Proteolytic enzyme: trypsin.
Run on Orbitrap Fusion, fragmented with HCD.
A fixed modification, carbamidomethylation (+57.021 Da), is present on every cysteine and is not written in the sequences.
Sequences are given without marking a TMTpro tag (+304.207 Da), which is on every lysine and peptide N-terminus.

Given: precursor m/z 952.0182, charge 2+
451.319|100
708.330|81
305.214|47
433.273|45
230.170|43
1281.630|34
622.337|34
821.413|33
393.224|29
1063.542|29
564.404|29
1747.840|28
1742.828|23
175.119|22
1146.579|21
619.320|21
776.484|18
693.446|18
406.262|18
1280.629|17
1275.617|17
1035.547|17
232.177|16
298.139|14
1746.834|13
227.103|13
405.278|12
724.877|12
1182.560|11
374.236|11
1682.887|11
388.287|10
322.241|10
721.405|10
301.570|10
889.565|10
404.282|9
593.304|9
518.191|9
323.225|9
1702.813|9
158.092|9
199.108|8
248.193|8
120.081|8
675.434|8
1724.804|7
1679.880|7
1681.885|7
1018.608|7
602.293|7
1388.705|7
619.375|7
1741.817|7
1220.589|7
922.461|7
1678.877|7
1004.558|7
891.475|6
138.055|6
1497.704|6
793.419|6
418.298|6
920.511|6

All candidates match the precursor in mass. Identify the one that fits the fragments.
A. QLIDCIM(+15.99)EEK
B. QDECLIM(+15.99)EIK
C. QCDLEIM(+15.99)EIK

C (QCDLEIM(+15.99)EIK).

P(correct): 0.90
Fragment assignments:
305.214	tag ion
405.278	a1
433.273	b1
451.319	y1
518.191	int CDLE
564.404	y2
593.304	b2
675.434	y3-H2O
693.446	y3
708.330	b3
776.484	y4-CH4SO
793.419	a4
821.413	b4
889.565	y5-CH4SO
1018.608	y6-CH4SO
1035.547	a6
1063.542	b6
1146.579	b7-CH4SO
1275.617	b8-CH4SO
1388.705	b9-CH4SO
Another precursor seems to contribute: TTDVTSLCTPEAFR (2+), giving y1 175.119, y3 393.224, y5 619.320, b3 622.337, b4 721.405, y11 1280.629